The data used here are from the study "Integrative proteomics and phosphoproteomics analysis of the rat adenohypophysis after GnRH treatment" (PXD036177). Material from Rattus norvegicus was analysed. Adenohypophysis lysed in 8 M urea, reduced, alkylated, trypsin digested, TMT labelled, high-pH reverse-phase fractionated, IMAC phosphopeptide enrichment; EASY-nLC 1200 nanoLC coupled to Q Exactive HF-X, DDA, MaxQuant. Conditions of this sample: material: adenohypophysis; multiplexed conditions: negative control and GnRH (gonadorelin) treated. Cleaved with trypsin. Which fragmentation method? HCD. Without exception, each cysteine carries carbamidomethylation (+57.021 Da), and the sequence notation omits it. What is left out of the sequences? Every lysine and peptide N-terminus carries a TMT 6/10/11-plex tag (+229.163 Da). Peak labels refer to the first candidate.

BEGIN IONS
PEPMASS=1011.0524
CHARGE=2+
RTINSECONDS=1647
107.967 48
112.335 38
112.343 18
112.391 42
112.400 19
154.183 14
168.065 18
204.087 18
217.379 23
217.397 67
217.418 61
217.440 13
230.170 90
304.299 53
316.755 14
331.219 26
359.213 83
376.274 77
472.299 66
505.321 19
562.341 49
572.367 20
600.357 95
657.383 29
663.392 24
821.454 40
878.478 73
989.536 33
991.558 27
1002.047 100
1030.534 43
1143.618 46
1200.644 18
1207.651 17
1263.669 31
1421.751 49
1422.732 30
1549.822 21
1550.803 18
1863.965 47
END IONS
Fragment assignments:
* 230.170 = whole tag
* 331.219 = a1
* 359.213 = b1
* 376.274 = y1
* 472.299 = b2
* 505.321 = y2
* 562.341 = y3
* 572.367 = a3
* 600.357 = b3
* 657.383 = b4
* 663.392 = y4
* 821.454 = y6
* 878.478 = y7
* 991.558 = y8
* 1002.047 = parent-H2O++
* 1030.534 = b8
* 1143.618 = b9
* 1200.644 = b10
* 1263.669 = y11
* 1421.751 = y13
* 1549.822 = y14
Matches:
#1 ELQGTGSQLGGTTGEK | 0.99
Modified residues: only the fixed ones
Precursor mass error: +3.0 ppm
Intensity explained: 63%
Backbone bonds with an ion: 12 of 15
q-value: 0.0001
Residues the ladder does not order: G6-Q8, G11-T12